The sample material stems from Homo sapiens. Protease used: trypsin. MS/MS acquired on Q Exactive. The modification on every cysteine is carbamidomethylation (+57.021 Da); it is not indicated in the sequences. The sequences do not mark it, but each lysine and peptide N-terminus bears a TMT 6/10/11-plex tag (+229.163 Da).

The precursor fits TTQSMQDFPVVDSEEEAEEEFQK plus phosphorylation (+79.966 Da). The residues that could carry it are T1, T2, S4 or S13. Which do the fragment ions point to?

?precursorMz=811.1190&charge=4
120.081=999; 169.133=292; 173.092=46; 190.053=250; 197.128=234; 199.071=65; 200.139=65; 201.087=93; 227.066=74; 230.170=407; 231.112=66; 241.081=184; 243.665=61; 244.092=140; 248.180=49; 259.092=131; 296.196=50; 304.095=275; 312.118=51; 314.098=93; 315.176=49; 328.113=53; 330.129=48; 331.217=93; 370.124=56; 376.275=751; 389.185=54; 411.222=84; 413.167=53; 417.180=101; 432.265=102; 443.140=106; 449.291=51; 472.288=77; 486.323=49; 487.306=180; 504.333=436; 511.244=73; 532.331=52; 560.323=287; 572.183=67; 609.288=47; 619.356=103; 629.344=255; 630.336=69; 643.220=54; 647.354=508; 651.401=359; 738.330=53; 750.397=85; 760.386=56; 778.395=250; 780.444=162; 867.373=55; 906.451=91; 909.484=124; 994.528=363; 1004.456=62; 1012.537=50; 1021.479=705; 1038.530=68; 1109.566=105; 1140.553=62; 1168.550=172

The modification is on S13: TTQSMQDFPVVDS(ph)EEEAEEEFQK. Take b4 at 647.354, b5 at 778.395 and b7 at 1021.479: this evidence fits S13 and not S4. Judged by b3 at 560.323, b4 at 647.354 and b7 at 1021.479, the fit is to S13 and not to T2. Evidence: b3 at 560.323, b4 at 647.354 and b7 at 1021.479. Fits S13. Does not fit T1.

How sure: 99%
Labelled peaks:
mz,ion
376.275,y1
504.333,y2
651.401,y3
780.444,y4
909.484,y5
1038.530,y6
1109.566,y7
331.217,b1
432.265,b2
560.323,b3
647.354,b4
778.395,b5
906.451,b6
1021.479,b7
1168.550,b8
486.323,y2-H2O
487.306,y2-NH3
629.344,b4-H2O
760.386,b5-H2O
1004.456,b7-NH3
532.331,a3
619.356,a4
750.397,a5
1140.553,a8
169.133,internal-PV-CO
173.092,internal-EA-CO
197.128,internal-PV
201.087,internal-EA
241.081,internal-EE-H2O
244.092,internal-QD
259.092,internal-EE
296.196,internal-PVV
312.118,internal-EEA-H2O
330.129,internal-EEA
411.222,internal-PVVD
120.081,F immonium
230.170,cleaved tag